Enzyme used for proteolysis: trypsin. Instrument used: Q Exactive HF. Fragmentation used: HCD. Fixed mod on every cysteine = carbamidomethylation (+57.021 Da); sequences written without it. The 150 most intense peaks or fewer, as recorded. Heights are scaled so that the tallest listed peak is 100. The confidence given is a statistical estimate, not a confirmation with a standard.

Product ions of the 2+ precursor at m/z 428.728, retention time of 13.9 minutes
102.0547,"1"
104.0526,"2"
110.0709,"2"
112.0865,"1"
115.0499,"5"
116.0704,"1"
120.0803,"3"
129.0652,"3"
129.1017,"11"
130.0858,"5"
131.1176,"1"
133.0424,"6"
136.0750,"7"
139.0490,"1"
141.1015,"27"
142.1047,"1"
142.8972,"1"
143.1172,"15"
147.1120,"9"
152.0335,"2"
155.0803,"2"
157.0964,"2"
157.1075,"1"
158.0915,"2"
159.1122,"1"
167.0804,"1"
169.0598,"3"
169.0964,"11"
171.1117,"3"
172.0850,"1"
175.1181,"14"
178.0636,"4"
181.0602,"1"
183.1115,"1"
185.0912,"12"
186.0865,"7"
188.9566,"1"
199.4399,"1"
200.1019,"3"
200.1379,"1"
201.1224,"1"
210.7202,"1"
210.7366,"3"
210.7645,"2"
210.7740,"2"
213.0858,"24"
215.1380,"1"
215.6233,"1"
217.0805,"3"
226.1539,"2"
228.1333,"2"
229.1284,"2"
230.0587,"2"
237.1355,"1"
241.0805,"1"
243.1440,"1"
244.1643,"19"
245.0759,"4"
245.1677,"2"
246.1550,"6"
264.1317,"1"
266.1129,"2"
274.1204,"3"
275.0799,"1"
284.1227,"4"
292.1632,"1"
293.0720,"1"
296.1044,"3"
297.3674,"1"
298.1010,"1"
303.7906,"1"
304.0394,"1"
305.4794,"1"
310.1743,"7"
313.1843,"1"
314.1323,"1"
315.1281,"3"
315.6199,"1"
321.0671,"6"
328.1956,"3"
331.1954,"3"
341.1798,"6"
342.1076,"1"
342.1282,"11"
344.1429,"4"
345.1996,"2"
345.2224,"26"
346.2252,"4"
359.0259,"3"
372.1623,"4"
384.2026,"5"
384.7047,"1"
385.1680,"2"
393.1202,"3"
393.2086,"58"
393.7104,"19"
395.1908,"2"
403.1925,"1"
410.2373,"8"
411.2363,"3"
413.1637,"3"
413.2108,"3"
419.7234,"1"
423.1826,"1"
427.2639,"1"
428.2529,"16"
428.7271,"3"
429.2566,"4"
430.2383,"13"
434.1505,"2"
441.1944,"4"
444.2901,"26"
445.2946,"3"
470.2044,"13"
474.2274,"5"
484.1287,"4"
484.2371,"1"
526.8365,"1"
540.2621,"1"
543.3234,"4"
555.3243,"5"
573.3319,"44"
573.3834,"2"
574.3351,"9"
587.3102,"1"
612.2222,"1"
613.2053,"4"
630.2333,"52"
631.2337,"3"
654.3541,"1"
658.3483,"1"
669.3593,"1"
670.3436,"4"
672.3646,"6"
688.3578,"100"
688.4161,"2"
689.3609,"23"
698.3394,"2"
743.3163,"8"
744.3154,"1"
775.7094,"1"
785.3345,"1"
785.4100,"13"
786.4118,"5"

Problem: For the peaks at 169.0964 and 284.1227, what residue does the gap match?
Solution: Measured gap 115.0263 versus residue mass 115.0269: a match to aspartate (D).

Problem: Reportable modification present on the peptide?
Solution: No modifications to list.

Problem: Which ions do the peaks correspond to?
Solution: 175.1181 (y1); 246.1550 (y2); 345.2224 (y3); 444.2901 (y4); 573.3319 (y5); 688.3578 (y6); 785.4100 (y7); 393.2086 (y7²⁺); 169.0964 (b2); 284.1227 (b3); 413.1637 (b4); 157.1075 (y1-H2O); 158.0915 (y1-NH3); 229.1284 (y2-NH3); 328.1956 (y3-NH3); 555.3243 (y5-H2O); 670.3436 (y6-H2O); 384.2026 (y7-H2O²⁺); 266.1129 (b3-H2O); 141.1015 (a2); 385.1680 (a4); 419.7234 (prec-H2O²⁺); 428.7271 (prec²⁺); 143.1172 (int(VA-CO)); 171.1117 (int(VA)); 185.0912 (int(PD-CO)); 213.0858 (int(PD)); 217.0805 (int(DE-CO)); 245.0759 (int(DE)); 342.1282 (int(PDE)); 344.1429 (int(DEV)); 441.1944 (int(PDEV)); 540.2621 (int(PDEVV)); 102.0547 (immonium E); 112.0865 (immonium R-NH3); 142.1047 (a2 M+1); 346.2252 (y3 M+1); 384.7047 (y7-H2O²⁺ M+1); 393.7104 (y7²⁺ M+1); 445.2946 (y4 M+1); 574.3351 (y5 M+1); 689.3609 (y6 M+1); 786.4118 (y7 M+1)

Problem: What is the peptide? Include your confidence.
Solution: APDEVVAR
Match probability: 0.99

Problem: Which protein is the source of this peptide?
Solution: 60S ribosomal protein L18a (LOC116301669, A0A6P8IIP3, Actinia tenebrosa), residues 34 to 41.

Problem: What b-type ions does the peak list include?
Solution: b2, b3 and b4.

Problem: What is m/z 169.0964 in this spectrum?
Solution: The peak at m/z 169.0964 belongs to b2, i.e. the first 2 residues (AP), charge 1+.

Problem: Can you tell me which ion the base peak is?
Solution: That's y6 at m/z 688.3578, in other words the last 6 residues (DEVVAR), charge 1+.